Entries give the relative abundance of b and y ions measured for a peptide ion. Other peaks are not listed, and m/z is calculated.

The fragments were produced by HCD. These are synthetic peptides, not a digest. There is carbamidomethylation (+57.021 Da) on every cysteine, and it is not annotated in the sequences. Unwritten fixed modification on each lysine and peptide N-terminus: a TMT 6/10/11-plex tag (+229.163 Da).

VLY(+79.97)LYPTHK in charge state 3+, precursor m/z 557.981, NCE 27
'257.1710' '240' = y2^2
'307.6948' '60' = y3^2
'329.2386' '20' = b1
'356.2212' '1000' = y4^2
'376.2757' '180' = y1
'437.7528' '40' = y5^2
'442.3227' '20' = b2
'513.3347' '150' = y2
'614.3823' '80' = y3
'648.8332' '20' = b8^2
'672.3517' '30' = y8^2
'685.3524' '70' = b3
'711.4351' '140' = y4
'798.4364' '200' = b4
'961.4998' '440' = b5

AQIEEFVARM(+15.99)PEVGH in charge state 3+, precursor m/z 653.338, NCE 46
'156.0768' '1000' = y1
'213.0982' '390' = y2
'301.2073' '250' = b1
'312.1666' '60' = y3
'429.2659' '480' = b2
'538.2620' '30' = y5
'542.3500' '200' = b3
'637.3588' '50' = b9^2
'671.3926' '200' = b4
'800.4351' '230' = b5
'947.5035' '130' = b6
'1046.5720' '50' = b7
'1117.6091' '40' = b8

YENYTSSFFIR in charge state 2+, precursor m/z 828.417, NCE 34
'175.1190' '1000' = y1
'393.2336' '500' = b1
'522.2761' '500' = b2
'636.3190' '333' = b3
'799.3824' '333' = b4
'900.4301' '167' = b5
'1020.5149' '167' = y8
'1074.4941' '167' = b7
'1134.5579' '333' = y9
'1221.5625' '333' = b8
'1263.6005' '333' = y10
'1368.6310' '167' = b9

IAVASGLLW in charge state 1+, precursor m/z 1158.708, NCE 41
'205.0972' '20' = y1
'318.1812' '10' = y2
'343.2543' '600' = b1
'414.2914' '1000' = b2
'513.3598' '450' = b3
'584.3969' '250' = b4
'671.4290' '180' = b5
'728.4504' '200' = b6
'841.5345' '30' = b7

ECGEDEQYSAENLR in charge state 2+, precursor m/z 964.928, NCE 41
'175.1190' '840' = y1
'288.2030' '170' = y2
'359.2128' '630' = b1
'402.2459' '440' = y3
'519.2435' '270' = b2
'531.2885' '100' = y4
'576.2649' '160' = b3
'602.3256' '140' = y5
'677.2995' '230' = y11^2
'689.3577' '180' = y6
'705.3075' '460' = b4
'820.3345' '1000' = b5
'852.4210' '150' = y7
'949.3770' '560' = b6
'980.4796' '190' = y8
'1077.4357' '580' = b7
'1109.5222' '520' = y9
'1224.5491' '120' = y10
'1240.4989' '80' = b8
'1327.5310' '60' = b9
'1353.5917' '20' = y11
'1410.6132' '80' = y12
'1527.6107' '20' = b11
'1570.6438' '80' = y13

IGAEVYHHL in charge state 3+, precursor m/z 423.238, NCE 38
'132.1019' '40' = y1
'136.0781' '360' = immonium Y
'203.6135' '10' = y3^2
'269.1608' '1000' = y2
'285.1452' '50' = y4^2
'334.6794' '20' = y5^2
'343.2543' '280' = b1
'400.2757' '1000' = b2
'406.2197' '230' = y3
'471.3128' '990' = b3
'569.2831' '110' = y4
'600.3555' '750' = b4
'668.3515' '30' = y5
'699.4238' '80' = b5
'862.4872' '40' = b6

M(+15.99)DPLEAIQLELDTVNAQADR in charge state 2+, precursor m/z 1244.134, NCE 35
'175.1190' '448' = y1
'290.1459' '31' = y2
'361.1830' '62' = y3
'377.2056' '125' = b1
'489.2416' '73' = y4
'492.2325' '604' = b2
'560.2787' '94' = y5
'589.2853' '21' = b3
'674.3217' '135' = y6
'702.3694' '73' = b4
'773.3900' '83' = y7
'831.4120' '177' = b5
'874.4377' '1000' = y8
'902.4491' '177' = b6
'989.4647' '167' = y9
'998.5209' '10' = y18^2
'1015.5331' '135' = b7
'1102.5487' '312' = y10
'1143.5917' '104' = b8
'1231.5913' '271' = y11
'1256.6758' '52' = b9
'1344.6754' '260' = y12
'1385.7184' '62' = b10
'1472.7340' '344' = y13
'1498.8025' '21' = b11
'1585.8180' '250' = y14
'1613.8293' '62' = b12
'1656.8551' '375' = y15
'1714.8771' '21' = b13
'1785.8977' '156' = y16
'1898.9818' '21' = y17
'1996.0345' '917' = y18

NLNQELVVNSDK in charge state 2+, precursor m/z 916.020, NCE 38
'344.2131' '564' = b1
'376.2757' '1000' = y1
'457.2972' '245' = b2
'491.3027' '128' = y2
'571.3401' '277' = b3
'578.3347' '170' = y3
'692.3776' '330' = y4
'699.3987' '213' = b4
'791.4460' '287' = y5
'828.4413' '426' = b5
'890.5145' '213' = y6
'941.5254' '351' = b6
'1003.5985' '96' = y7
'1040.5938' '255' = b7
'1132.6411' '53' = y8
'1139.6622' '128' = b8
'1253.7051' '43' = b9
'1374.7427' '43' = y10
'1455.7640' '53' = b11